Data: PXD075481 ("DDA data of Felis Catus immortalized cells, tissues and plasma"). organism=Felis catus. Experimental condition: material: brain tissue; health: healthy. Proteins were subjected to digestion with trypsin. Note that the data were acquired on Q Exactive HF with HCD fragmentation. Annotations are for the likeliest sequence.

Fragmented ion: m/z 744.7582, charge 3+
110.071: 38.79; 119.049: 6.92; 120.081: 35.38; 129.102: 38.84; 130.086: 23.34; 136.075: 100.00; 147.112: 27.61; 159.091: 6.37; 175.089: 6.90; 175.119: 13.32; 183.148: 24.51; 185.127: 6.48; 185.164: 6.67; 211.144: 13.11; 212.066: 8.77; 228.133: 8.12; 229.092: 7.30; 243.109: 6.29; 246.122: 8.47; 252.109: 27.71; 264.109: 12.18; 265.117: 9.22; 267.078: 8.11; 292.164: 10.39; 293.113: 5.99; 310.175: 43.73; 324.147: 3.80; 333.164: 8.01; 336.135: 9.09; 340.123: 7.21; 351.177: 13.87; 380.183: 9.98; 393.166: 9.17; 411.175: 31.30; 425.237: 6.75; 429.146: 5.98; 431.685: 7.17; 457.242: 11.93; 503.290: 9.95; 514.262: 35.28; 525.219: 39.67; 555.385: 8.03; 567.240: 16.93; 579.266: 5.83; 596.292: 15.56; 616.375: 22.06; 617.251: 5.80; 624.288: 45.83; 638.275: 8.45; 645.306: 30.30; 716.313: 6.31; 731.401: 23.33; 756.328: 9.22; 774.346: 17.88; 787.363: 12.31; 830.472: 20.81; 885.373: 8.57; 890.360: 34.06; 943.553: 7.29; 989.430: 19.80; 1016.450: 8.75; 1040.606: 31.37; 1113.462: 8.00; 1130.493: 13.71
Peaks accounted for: 175.119 -> y1 +R, 503.290 -> y4 +TNI, 616.375 -> y5 +I, 731.401 -> y6 +D, 830.472 -> y7 +V, 943.553 -> y8 +L, 1040.606 -> y9 +P, 555.385 -> b5
Top hit: KILVTPPQEDAPLVDITNIR
Estimated confidence: high
Error: +0.1 ppm
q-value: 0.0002